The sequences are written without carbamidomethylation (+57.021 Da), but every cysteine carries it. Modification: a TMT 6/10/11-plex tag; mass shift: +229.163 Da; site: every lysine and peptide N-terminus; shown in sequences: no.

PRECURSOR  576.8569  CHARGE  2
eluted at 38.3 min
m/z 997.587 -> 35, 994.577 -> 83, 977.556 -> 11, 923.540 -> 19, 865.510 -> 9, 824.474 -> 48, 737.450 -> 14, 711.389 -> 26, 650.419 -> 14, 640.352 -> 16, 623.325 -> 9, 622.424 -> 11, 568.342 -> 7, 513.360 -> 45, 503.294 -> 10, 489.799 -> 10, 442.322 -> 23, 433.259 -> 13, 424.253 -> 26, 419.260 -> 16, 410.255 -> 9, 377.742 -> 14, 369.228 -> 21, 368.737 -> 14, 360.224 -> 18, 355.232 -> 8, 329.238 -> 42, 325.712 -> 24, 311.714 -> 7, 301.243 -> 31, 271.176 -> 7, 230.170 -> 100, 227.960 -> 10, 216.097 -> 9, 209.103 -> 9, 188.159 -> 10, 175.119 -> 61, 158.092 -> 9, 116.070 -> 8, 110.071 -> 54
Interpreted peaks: 175.119 = y1 +R; 503.294 = y4 +SQI; 640.352 = y5 +H; 711.389 = y6 +A; 824.474 = y7 +I; 329.238 = b1 +V; 442.322 = b2 +I; 513.360 = b3 +A; 650.419 = b4 +H; 325.712 = b4 2+; 737.450 = b5 +S; 369.228 = b5 2+; 865.510 = b6 +Q; 433.259 = b6 2+; 489.799 = b7 2+ +I; 158.092 = y1-NH3; 271.176 = y2-NH3; 623.325 = y5-NH3; 360.224 = b5-H2O 2+; 424.253 = b6-H2O 2+; 301.243 = a1; 622.424 = a4; 568.342 = prec-NH3 2+; 209.103 = int. AH; 216.097 = int. SQ; 110.071 = immonium H; 230.170 = cleaved tag
Putative IDs:
1. VIAHSQIR: 99%
Chemical formula: C48[13C]4H90N15[15N]O13 | Calculated monoisotopic mass: 1151.6978 Da | Precursor error: +1.3 ppm | Intensity explained: 73% | Bond coverage: 7 of 7 | Observed mass: 1151.699 Da | Residues whose order the peaks leave open: none

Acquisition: Taxonomy: Drosophila melanogaster. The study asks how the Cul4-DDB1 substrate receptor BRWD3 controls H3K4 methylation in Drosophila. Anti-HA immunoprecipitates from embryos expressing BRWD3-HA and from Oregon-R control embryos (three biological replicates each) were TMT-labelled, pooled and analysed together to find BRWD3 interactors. The sample: material: embryos; time: 18-24 h after egg laying; extract: anti-HA immunoprecipitation; mixed conditions: BRWD3-HA IP and Oregon-R control IP, 3 replicates each. The digesting enzyme was trypsin. Data were collected with HCD fragmentation on Orbitrap Fusion.